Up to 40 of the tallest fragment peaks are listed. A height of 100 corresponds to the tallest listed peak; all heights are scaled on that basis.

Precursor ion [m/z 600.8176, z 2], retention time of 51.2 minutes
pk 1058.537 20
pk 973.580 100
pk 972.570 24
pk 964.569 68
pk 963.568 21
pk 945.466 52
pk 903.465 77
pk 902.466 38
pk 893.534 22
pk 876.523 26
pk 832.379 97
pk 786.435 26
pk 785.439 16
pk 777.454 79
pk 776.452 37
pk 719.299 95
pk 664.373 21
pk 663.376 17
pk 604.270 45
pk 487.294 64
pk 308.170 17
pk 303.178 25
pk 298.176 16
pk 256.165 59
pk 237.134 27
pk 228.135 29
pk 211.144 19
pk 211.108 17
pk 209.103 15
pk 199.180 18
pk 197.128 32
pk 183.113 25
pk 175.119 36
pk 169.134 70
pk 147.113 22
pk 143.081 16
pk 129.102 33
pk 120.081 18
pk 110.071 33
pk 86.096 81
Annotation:
mz,ion
86.10,L/I immonium
143.08,b2
175.12,y1
256.17,b3
303.18,y3
604.27,y6
719.30,y7
832.38,y8
945.47,y9
1058.54,y10
Top hit: AALLLDGEDAGR - 99%
Modified residues: none
Formula: C50H85N15O19
Precursor mass error: +5.0 ppm
Intensity explained: 34%
Bonds covered: 7 of 11
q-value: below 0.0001
Protein's organism: Toxoplasma gondii
Measured neutral mass: 1199.621 Da

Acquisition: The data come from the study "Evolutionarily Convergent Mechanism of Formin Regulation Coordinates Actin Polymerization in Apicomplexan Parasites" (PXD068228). Biological source: Toxoplasma gondii ME49. The sample: strain: ME49; extract: in-gel tryptic digest. Enzyme used for proteolysis: trypsin. MS instrument: Orbitrap Eclipse.